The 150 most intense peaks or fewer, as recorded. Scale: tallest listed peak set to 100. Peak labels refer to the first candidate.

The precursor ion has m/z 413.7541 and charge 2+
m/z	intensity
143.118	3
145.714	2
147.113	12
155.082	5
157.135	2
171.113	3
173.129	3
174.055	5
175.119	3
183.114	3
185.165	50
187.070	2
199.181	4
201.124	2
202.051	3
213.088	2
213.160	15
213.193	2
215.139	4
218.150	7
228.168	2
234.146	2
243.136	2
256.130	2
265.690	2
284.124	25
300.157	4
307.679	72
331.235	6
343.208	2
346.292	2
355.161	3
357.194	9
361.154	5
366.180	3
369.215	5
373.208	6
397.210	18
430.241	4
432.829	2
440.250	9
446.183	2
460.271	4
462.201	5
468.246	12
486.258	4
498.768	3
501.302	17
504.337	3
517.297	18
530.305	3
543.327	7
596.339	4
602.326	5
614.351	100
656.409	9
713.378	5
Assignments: 147.113 y1, 155.082 internal PG, 185.165 a2, 187.070 internal GE, 201.124 y2-NH3, 213.160 b2, 215.139 internal EL-CO, 218.150 y2, 243.136 internal EL, 284.124 internal PGE, 300.157 internal GEL, 307.679 y6^2+, 331.235 y3, 397.210 internal LPGE, 468.246 internal PGELA, 517.297 y5, 596.339 y6-H2O, 614.351 y6
Likeliest peptide: VLPGELAK
P(correct): 0.90
Lower-ranked matches: VLPLADAK (prob. 0.05)
PTMs: none | Molecular formula: C38H67N9O11 | Error: -2.8 ppm | Share of listed intensity explained: 69% | Bond coverage: 5 of 7 | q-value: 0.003 | Observed mass: 825.494 Da | Specificity: one end was not made by the enzyme

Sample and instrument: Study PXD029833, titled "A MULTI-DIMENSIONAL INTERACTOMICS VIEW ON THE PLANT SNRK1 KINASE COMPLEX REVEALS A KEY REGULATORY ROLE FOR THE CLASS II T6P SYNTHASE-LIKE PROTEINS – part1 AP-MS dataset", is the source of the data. Organism of origin: Arabidopsis thaliana. The study maps the protein interaction landscape of the plant SnRK1 kinase complex in Arabidopsis. This part holds affinity purification–mass spectrometry runs of GSrhino-tagged SnRK1 subunits and interactors, expressed in cell cultures or seedlings, with some experiments using DSP cross-linking or digitonin. Proteins were subjected to digestion with trypsin.